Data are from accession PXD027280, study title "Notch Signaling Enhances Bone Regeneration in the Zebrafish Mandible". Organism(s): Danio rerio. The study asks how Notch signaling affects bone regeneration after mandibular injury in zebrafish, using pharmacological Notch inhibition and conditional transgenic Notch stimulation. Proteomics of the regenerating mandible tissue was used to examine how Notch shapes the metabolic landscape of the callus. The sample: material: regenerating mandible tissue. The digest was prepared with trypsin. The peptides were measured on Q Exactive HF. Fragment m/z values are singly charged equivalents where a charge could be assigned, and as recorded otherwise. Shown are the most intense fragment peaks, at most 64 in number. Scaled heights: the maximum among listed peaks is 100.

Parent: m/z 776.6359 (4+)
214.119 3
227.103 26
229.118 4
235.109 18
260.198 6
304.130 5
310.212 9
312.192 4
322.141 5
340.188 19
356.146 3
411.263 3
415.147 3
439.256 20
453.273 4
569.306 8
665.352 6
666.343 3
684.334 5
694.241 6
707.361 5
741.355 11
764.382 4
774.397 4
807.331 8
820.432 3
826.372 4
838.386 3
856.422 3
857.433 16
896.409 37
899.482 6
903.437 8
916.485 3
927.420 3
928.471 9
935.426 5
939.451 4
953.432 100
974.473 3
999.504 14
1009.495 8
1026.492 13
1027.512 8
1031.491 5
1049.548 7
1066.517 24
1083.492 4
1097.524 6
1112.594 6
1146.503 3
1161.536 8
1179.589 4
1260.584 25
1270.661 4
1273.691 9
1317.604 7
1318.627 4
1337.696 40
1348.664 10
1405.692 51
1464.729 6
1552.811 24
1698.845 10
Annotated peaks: 260.198 y2 | 569.306 y4 | 684.334 y5 | 741.355 y6 | 953.432 y8 | 1066.517 y9 | 1179.589 y10 | 1405.692 y12 | 235.109 b2 | 322.141 b3 | 1161.536 b10 | 1260.584 b11 | 1698.845 b15 | 838.386 y7-H2O | 935.426 y8-H2O | 304.130 b3-H2O | 227.103 int. EP | 229.118 int. VE | 310.212 int. IVP | 340.188 int. PEI | 356.146 int. EPE | 439.256 int. PIVE | 453.273 int. PEIL | 665.352 int. PIVEPE | 694.241 int. PDGDH(cam)D
Suggested sequence: YASIC(cam)QMHGIVPIVEPEILPDGDH(cam)DLK, very low; or YASIC(cam)QMHGIVPIVEPEILPDGDHD(cam)LK, very low